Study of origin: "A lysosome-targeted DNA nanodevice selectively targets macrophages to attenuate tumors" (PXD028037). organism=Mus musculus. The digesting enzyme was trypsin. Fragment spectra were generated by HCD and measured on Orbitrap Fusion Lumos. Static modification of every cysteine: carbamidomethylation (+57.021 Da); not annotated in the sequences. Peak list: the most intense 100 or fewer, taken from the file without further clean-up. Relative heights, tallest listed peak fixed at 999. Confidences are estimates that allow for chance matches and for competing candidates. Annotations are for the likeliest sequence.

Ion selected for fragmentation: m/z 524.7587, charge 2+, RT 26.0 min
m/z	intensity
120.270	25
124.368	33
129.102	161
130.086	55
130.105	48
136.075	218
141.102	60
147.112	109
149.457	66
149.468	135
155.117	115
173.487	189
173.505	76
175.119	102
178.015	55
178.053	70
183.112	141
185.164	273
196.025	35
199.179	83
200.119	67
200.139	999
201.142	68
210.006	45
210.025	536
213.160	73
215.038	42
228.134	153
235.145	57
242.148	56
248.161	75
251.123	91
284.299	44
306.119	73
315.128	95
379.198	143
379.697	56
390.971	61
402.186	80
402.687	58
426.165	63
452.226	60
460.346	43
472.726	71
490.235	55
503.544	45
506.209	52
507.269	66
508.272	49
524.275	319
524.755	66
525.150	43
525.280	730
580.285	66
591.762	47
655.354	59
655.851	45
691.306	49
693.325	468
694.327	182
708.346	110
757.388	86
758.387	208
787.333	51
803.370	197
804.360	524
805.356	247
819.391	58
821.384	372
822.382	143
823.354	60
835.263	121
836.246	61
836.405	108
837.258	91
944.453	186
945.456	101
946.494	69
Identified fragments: 147.11: y1 +K, 248.16: y2 +T, 379.20: y3 +M, 507.27: y4 +Q, 693.33: y6 +GE, 821.38: y7 +Q, 228.13: b2 +NI, 129.10: y1-H2O, 130.09: y1-NH3, 490.24: y4-NH3, 803.37: y7-H2O, 804.36: y7-NH3, 402.19: y7-H2O++, 200.14: a2, 524.76: prec++, 315.13: int QGE, 201.14: a2 iso1, 402.69: y7-H2O++ iso1, 694.33: y6 iso1, 822.38: y7 iso1
Sequence: NIQGEQMTK (0.99)
Modifications: none
Molecular formula: C42H73N13O16S
Mass error: +0.9 ppm
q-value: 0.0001
Source protein: F-BAR and double SH3 domains protein 2 (Fchsd2, Q3USJ8)
Residues: 16-24
Protein's organism: Mus musculus
Precursor neutral mass: 1047.503 Da